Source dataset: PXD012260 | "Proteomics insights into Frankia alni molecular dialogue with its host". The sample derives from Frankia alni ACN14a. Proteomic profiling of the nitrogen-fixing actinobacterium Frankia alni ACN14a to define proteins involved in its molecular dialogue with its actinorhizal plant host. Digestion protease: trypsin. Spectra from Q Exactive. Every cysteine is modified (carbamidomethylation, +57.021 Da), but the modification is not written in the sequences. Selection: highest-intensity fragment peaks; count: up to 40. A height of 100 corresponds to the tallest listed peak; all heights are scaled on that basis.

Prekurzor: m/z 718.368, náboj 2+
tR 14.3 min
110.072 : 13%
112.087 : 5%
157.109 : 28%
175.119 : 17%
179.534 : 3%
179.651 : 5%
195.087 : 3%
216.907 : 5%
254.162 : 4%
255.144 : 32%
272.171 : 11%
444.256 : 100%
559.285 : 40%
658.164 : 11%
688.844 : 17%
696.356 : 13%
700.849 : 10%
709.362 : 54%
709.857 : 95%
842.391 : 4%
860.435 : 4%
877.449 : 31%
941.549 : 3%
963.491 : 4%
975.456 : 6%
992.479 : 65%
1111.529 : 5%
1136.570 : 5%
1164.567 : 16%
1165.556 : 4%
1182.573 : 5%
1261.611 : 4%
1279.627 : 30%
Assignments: {"175.119": "y1 +R", "272.171": "y2 +P", "444.256": "y4 +TA", "559.285": "y5 +D", "842.391": "y8 +PAD", "1111.529": "y11 +PTA", "1182.573": "y12 +A", "1279.627": "y13 +P", "254.162": "b2 +RP", "877.449": "b9", "992.479": "b10 +D", "1164.567": "b12 +TA", "1261.611": "b13 +P", "157.109": "y1-H2O", "255.144": "y2-NH3", "1165.556": "y12-NH3", "860.435": "b9-NH3", "975.456": "b10-NH3", "1136.570": "a12", "709.362": "parent-H2O(2+)", "709.857": "parent-NH3(2+)", "112.087": "imm. R-NH3"}
Interpretation: RPAPTAPADDTAPR
Reliability: confident
Modified residues: none
Bond coverage: 8 of 13
Organism: Frankia alni
Measured neutral mass: 1434.721 Da